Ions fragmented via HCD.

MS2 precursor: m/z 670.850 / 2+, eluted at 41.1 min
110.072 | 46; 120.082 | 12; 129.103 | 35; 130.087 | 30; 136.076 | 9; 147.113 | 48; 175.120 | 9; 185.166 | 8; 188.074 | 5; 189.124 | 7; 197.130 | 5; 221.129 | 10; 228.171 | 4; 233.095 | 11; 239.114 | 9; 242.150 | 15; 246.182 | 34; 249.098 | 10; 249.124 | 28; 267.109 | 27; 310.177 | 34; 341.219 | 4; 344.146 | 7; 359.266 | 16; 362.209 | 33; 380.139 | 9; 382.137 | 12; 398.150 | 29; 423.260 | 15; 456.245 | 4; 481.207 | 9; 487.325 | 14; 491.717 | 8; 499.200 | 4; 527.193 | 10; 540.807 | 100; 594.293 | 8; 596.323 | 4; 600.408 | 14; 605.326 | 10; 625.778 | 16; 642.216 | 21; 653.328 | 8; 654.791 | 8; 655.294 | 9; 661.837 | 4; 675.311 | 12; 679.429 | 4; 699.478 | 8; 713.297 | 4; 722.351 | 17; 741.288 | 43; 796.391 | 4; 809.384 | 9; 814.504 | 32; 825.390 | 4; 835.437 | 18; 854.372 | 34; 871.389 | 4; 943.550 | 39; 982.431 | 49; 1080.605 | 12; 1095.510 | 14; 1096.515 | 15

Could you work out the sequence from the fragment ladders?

Taking the precursor at m/z 670.850 with its charge of 2+, we get a neutral mass of 1339.685 Da.

y series (read from the C-terminus; start 19.018, water plus a proton):
y1 147.113: +128.095 = K
y2 246.182: +99.069 = V
y3 359.266: +113.084 = L/I
y4 487.325: +128.059 = Q
y5 600.408: +113.083 = L/I
y6 699.478: +99.070 = V
y7 814.504: +115.026 = D
y8 943.550: +129.046 = E
y9 1080.605: +137.055 = H
Gap from the last y ion to MH+: 260.09 = a gap, perhaps E + M

b ions: N-terminus first, starting mass one proton (1.007):
b? 398.150: +397.143 = an open gap
b? 527.193: +129.043 = E
b? 642.216: +115.023 = D
b? 741.288: +99.072 = V
b? 854.372: +113.084 = L/I
b? 982.431: +128.059 = Q
b? 1095.510: +113.079 = L/I
From the last b ion to the whole peptide (MH+, less water): 227.17 = a gap, perhaps K + V

Result: [gap 260.09]HEDVLQLVK, incomplete where a mass is shown. Any L could be I.

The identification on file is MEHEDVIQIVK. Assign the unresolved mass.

260.09 Da is ME, whose residues add up to 260.083.
Calculated mass 1339.681 Da; observed 1339.685 Da.

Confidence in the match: almost certain
Ion assignments:
m/z 110.072: imm(H)
m/z 129.103: y1-H2O
m/z 130.087: y1-NH3
m/z 147.113: y1
m/z 228.171: y2-H2O
m/z 233.095: a2
m/z 239.114: int EH-CO
m/z 242.150: int IQ
m/z 246.182: y2
m/z 249.098: int EH-H2O
m/z 267.109: int EH
m/z 341.219: int VIQ
m/z 344.146: int EDV
m/z 359.266: y3
m/z 380.139: b3-H2O
m/z 382.137: int HED
m/z 398.150: b3
m/z 456.245: int DVIQ
m/z 481.207: int HEDV
m/z 487.325: y4
m/z 491.717: b8(2+)
m/z 499.200: a4
m/z 527.193: b4
m/z 540.807: y9(2+)
m/z 596.323: y10-H2O(2+)
m/z 600.408: y5
m/z 605.326: y10(2+)
m/z 642.216: b5
m/z 661.837: prec-H2O(2+)
m/z 699.478: y6
m/z 713.297: a6
m/z 741.288: b6
m/z 814.504: y7
m/z 854.372: b7
m/z 943.550: y8
m/z 982.431: b8
m/z 1080.605: y9
m/z 1095.510: b9
m/z 1096.515: b9 13C